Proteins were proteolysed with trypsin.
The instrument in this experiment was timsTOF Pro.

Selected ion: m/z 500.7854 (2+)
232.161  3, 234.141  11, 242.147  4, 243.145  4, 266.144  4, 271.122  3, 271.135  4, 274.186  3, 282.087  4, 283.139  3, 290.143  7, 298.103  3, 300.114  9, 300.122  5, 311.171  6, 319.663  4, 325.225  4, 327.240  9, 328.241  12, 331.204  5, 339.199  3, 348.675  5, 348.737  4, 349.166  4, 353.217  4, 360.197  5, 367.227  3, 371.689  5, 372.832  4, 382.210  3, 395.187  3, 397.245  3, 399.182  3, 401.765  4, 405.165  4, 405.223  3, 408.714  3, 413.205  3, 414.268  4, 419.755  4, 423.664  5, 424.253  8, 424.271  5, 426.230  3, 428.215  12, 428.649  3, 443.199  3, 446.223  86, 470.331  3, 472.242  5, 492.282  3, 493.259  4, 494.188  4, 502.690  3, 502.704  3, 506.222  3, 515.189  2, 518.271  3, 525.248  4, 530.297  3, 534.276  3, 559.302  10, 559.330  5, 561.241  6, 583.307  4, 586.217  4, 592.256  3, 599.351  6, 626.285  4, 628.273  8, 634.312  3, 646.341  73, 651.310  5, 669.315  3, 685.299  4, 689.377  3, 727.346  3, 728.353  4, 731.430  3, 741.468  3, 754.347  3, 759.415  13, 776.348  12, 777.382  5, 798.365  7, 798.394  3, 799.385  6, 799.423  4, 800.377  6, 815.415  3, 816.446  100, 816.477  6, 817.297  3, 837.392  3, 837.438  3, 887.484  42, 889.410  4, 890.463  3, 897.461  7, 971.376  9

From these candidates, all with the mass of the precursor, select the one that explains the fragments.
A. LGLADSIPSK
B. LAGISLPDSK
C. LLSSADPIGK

Result: B, LAGISLPDSK. The matched b and y ions number 4 for A, 9 for B and 2 for C.

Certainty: secure
Fragment ions:
m/z 234.141: y2
m/z 242.147: b3
m/z 300.114: int PDS
m/z 349.166: y3
m/z 424.253: b5-H2O
m/z 428.215: y4-H2O
m/z 446.223: y4
m/z 492.282: prec-NH3^2
m/z 559.302: y5
m/z 646.341: y6
m/z 759.415: y7
m/z 799.423: y8-NH3
m/z 816.446: y8
m/z 887.484: y9